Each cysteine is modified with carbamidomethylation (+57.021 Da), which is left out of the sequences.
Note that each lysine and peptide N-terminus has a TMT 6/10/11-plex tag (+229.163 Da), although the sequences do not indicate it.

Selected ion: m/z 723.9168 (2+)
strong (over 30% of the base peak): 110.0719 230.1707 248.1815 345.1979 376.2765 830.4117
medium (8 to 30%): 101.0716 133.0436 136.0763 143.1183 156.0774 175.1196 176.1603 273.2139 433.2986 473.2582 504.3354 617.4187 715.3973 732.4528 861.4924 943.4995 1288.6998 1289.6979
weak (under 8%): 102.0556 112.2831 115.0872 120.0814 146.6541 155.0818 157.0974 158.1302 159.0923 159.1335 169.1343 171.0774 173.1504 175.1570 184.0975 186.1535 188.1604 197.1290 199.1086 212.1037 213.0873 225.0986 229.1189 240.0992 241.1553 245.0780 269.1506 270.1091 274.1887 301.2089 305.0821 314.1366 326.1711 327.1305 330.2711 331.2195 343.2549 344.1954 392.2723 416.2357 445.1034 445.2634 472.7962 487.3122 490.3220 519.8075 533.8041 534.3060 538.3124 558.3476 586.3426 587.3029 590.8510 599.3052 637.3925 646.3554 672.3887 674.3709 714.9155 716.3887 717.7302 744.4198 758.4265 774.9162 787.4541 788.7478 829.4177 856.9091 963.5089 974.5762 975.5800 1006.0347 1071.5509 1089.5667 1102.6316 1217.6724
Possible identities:
  DQLEDIQK (0.99)
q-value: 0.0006
Organism: Oreochromis niloticus
Measured neutral mass: 1445.819 Da
Order not fixed by the main ion series: none
Labelled peaks: 230.1707 (cleaved tag), 376.2765 (y(1)+), 830.4117 (b(5)+), 345.1979 (b(1)+), 617.4187 (y(3)+), 504.3354 (y(2)+), 473.2582 (b(2)+), 715.3973 (precursor-NH3++), 732.4528 (y(4)+), 943.4995 (b(6)+), 101.0716 (imm(Q)), 861.4924 (y(5)+), 558.3476 (a(3)+), 445.2634 (a(2)+), 586.3426 (b(3)+), 1071.5509 (b(7)+), 1102.6316 (y(7)+), 102.0556 (imm(E)), 975.5800 (y(6)+ iso1), 714.9155 (precursor-H2O++), 487.3122 (y(2)-NH3+), 974.5762 (y(6)+)

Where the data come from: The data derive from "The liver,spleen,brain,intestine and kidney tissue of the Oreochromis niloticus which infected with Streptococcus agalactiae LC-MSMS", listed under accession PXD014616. Sample from Oreochromis niloticus niloticus. Nile tilapia were infected with a virulent Streptococcus agalactiae strain (HN016) or its attenuated passage-derived strain (YM001), alongside uninfected controls, to study how the pathogen causes acute meningitis. Host tissues were analysed by TMT-labelled quantitative proteomics with high-pH peptide fractionation. The sample: fraction: 5. The peptides result from digestion with trypsin. MS instrument: Q Exactive | fragmentation: HCD.